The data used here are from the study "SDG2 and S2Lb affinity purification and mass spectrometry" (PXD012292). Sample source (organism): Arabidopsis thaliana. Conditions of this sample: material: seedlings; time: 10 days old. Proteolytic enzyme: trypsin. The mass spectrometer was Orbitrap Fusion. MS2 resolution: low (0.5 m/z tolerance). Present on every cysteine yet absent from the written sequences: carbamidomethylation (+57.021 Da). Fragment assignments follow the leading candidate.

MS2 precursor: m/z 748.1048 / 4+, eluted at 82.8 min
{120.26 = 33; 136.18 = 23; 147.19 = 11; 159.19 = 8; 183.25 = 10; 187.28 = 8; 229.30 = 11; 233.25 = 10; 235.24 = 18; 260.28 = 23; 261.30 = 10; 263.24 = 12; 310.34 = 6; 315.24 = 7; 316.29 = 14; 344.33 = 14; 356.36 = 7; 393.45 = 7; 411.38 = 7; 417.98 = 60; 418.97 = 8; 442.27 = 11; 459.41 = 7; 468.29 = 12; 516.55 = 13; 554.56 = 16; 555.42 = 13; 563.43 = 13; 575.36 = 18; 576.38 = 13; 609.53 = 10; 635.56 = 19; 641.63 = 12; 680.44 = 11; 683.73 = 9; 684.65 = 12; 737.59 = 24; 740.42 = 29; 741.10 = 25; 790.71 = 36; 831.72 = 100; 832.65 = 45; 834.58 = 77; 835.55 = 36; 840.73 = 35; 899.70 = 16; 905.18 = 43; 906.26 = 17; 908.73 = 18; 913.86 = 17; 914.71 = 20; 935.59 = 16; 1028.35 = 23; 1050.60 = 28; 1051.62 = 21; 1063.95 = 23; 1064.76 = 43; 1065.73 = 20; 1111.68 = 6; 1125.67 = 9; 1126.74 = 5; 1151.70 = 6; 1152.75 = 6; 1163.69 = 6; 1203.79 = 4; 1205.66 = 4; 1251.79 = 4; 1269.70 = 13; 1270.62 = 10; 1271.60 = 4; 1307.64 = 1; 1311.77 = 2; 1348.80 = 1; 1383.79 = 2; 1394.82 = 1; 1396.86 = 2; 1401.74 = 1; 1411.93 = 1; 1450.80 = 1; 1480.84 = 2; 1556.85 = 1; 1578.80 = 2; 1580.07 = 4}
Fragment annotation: 120.26 is immonium F, 136.18 is immonium Y, 147.19 is y1, 260.28 is y2, 417.98 is y8^2, 442.27 is b3, 459.41 is y9-H2O^2, 468.29 is y9^2, 609.53 is y5, 635.56 is b10^2, 680.44 is y6, 737.59 is y7, 740.42 is b12^2, 831.72 is b14-H2O^2, 834.58 is y8, 835.55 is y8+i, 840.73 is b14^2, 913.86 is b15^2, 935.59 is y9, 1028.35 is b17^2, 1050.60 is y10, 1051.62 is y10+i, 1163.69 is y11, 1269.70 is b10, 1270.62 is b10+i, 1411.93 is y13, 1578.80 is b13
Call: MM(+15.99)YYADHHGFPIVTFIDTPGAYADLK
Confidence in the match: 0.50
Close rivals: M(+15.99)MYYADHHGFPIVTFIDTPGAYADLK [0.50]
Same sequence; the site is what is uncertain.
Precursor neutral mass: 2988.390 Da